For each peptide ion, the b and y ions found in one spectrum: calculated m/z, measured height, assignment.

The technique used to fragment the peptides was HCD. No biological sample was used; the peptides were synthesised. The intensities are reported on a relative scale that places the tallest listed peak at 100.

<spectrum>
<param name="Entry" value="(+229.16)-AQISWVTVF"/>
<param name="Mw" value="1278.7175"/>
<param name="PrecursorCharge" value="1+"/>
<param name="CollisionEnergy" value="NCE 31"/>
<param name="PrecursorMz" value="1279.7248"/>
<productMz>301.207 429.266 542.350 629.382 815.461 914.530 1015.577 1114.646</productMz>
<intensity>18 63 51 78 82 100 60 42</intensity>
<assignment>"b1+" "b2+" "b3+" "b4+" "b5+" "b6+" "b7+" "b8+"</assignment>
</spectrum>

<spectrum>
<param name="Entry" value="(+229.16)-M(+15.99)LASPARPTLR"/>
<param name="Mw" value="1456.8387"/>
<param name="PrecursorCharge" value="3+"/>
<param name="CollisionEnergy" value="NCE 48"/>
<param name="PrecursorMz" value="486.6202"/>
<productMz>175.119 243.655 288.203 377.206 389.251 405.751 449.267 484.785 486.303 490.290 541.327 561.327</productMz>
<intensity>100 3 10 18 15 29 8 21 81 9 8 7</intensity>
<assignment>"y1+" "y4++" "y2+" "b1+" "y3+" "y7++" "y8++" "y9++" "y4+" "b2+" "y10++" "b3+"</assignment>
</spectrum>

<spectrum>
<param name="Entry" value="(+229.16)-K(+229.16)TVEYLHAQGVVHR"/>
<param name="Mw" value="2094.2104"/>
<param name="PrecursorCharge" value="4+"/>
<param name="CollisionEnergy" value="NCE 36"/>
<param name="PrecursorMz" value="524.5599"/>
<productMz>175.119 284.172 294.218 312.178 344.742 383.720 394.276 411.246 443.936 452.249 458.797 467.615 508.791 510.301 529.308 540.329 562.331 567.336 596.871 641.040 665.400 695.395 700.919 766.432 903.491 916.587 1079.650 1192.734</productMz>
<intensity>36 2 3 5 2 5 4 8 19 10 37 8 2 17 13 89 3 37 100 2 8 26 3 30 5 2 3 2</intensity>
<assignment>"y1+" "y5++" "b1++" "y2+" "b2++" "y7++" "b3++" "y3+" "b7+++" "y8++" "b4++" "b8+++" "y9++" "b9+++" "b10+++" "b5++" "b11+++" "y5+" "b6++" "b13+++" "b7++" "y6+" "b8++" "y7+" "y8+" "b4+" "b5+" "b6+"</assignment>
</spectrum>

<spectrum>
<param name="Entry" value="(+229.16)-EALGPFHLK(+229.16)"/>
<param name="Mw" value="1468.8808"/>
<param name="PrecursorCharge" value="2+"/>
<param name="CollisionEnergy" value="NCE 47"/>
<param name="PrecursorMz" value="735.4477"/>
<productMz>359.213 376.276 387.247 430.250 489.360 543.334 600.355 626.419 697.408 773.487 844.477 927.561 981.536</productMz>
<intensity>100 96 4 84 52 38 42 18 10 4 15 4 6</intensity>
<assignment>"b1+" "y1+" "y4++" "b2+" "y2+" "b3+" "b4+" "y3+" "b5+" "y4+" "b6+" "y6+" "b7+"</assignment>
</spectrum>

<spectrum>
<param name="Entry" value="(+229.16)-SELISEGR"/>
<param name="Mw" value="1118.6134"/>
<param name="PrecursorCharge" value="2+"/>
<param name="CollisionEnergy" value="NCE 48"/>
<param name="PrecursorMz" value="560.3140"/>
<productMz>175.119 232.140 317.202 361.183 446.245 448.215 559.329 561.299 672.413 674.383 759.445 803.426</productMz>
<intensity>61 100 23 6 87 10 51 5 12 8 5 2</intensity>
<assignment>"y1+" "y2+" "b1+" "y3+" "b2+" "y4+" "b3+" "y5+" "b4+" "y6+" "b5+" "y7+"</assignment>
</spectrum>

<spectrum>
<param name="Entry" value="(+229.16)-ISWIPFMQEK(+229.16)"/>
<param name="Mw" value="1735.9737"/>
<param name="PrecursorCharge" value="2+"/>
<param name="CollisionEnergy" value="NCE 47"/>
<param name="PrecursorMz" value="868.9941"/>
<productMz>343.254 376.276 430.286 505.318 616.366 633.377 729.450 764.417 911.486 1008.539</productMz>
<intensity>50 23 100 12 34 7 8 7 3 9</intensity>
<assignment>"b1+" "y1+" "b2+" "y2+" "b3+" "y3+" "b4+" "y4+" "y5+" "y6+"</assignment>
</spectrum>

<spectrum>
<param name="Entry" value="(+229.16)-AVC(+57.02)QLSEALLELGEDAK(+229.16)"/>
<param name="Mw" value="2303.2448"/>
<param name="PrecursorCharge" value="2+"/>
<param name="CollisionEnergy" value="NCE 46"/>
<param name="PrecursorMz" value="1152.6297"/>
<productMz>301.207 376.276 400.276 447.313 560.306 562.340 688.365 748.404 801.449 861.488 888.481 990.531 1017.524 1088.561</productMz>
<intensity>100 24 49 39 31 7 32 6 14 3 11 5 10 5</intensity>
<assignment>"b1+" "y1+" "b2+" "y2+" "b3+" "y3+" "b4+" "y5+" "b5+" "y6+" "b6+" "y7+" "b7+" "b8+"</assignment>
</spectrum>

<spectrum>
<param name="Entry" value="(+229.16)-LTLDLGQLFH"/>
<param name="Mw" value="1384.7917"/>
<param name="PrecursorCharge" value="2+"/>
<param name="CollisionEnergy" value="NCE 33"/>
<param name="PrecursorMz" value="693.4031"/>
<productMz>156.077 303.145 343.254 416.229 444.302 544.288 557.386 601.309 672.413 714.393 785.497 842.518 970.577 1043.552 1083.661 1230.729</productMz>
<intensity>100 42 8 10 3 2 5 3 40 10 21 14 65 7 42 34</intensity>
<assignment>"y1+" "y2+" "b1+" "y3+" "b2+" "y4+" "b3+" "y5+" "b4+" "y6+" "b5+" "b6+" "b7+" "y9+" "b8+" "b9+"</assignment>
</spectrum>

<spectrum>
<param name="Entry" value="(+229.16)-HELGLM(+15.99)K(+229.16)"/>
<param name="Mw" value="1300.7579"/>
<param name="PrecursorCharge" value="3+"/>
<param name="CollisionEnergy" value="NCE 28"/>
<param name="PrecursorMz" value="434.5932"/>
<productMz>184.118 248.639 262.159 305.182 318.701 333.692 347.212 367.229 376.276 390.234 403.754 463.752 468.275 496.272 523.311 609.356 636.395 666.377 693.417 779.461</productMz>
<intensity>2 20 37 25 27 100 12 29 71 25 7 12 4 61 96 31 8 75 22 15</intensity>
<assignment>"b1++" "b2++" "y2++" "b3++" "y3++" "b4++" "y4++" "b1+" "y1+" "b5++" "y5++" "b6++" "y6++" "b2+" "y2+" "b3+" "y3+" "b4+" "y4+" "b5+"</assignment>
</spectrum>

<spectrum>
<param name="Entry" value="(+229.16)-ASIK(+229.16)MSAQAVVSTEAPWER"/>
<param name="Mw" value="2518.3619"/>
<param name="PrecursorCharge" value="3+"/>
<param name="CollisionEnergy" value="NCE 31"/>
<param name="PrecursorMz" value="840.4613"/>
<productMz>175.119 301.207 304.162 388.239 429.794 495.315 501.323 538.831 574.349 587.294 638.378 658.331 673.897 723.431 772.965 787.373 816.481 867.005 888.421 931.526 967.045 975.453 989.622 1010.030 1066.572 1074.521 1108.611 1110.088 1147.691 1173.132 1173.590 1244.627 1275.750 1346.787 1372.686 1443.723 1530.755 1661.795</productMz>
<intensity>16 5 2 4 6 12 3 14 20 16 60 38 100 100 55 10 23 5 14 33 33 52 1 8 3 51 2 13 3 10 31 20 2 3 9 5 6 3</intensity>
<assignment>"y1+" "b1+" "y2+" "b2+" "b4++" "b5++" "b3+" "b6++" "b7++" "y4+" "b8++" "y5+" "b9++" "b10++" "b11++" "y6+" "b12++" "b13++" "y7+" "b14++" "b15++" "y8+" "b5+" "y16++" "y17++" "y9+" "b17++" "y18++" "b7+" "b18++" "y10+" "y11+" "b8+" "b9+" "y12+" "y13+" "y14+" "y15+"</assignment>
</spectrum>

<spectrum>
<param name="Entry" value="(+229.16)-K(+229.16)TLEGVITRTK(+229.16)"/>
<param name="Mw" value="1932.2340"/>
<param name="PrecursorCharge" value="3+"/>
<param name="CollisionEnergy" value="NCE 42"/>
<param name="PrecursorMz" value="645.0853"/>
<productMz>294.218 344.742 367.740 376.276 401.284 424.282 465.805 473.816 477.323 494.316 502.327 543.850 587.428 600.392 623.390 633.424 650.916 673.914 688.476 728.966 734.472 779.490 801.560 930.602 987.624 1003.646 1086.692 1132.689 1199.776 1245.773 1346.820</productMz>
<intensity>13 21 8 100 21 5 39 5 58 79 76 63 32 37 16 18 13 21 13 11 8 8 11 29 24 24 18 18 5 8 18</intensity>
<assignment>"b1++" "b2++" "y4++" "y1+" "b3++" "y5++" "b4++" "y6++" "y2+" "b5++" "y7++" "b6++" "b1+" "b7++" "y9++" "y3+" "b8++" "y10++" "b2+" "b9++" "y4+" "b10++" "b3+" "b4+" "b5+" "y7+" "b6+" "y8+" "b7+" "y9+" "y10+"</assignment>
</spectrum>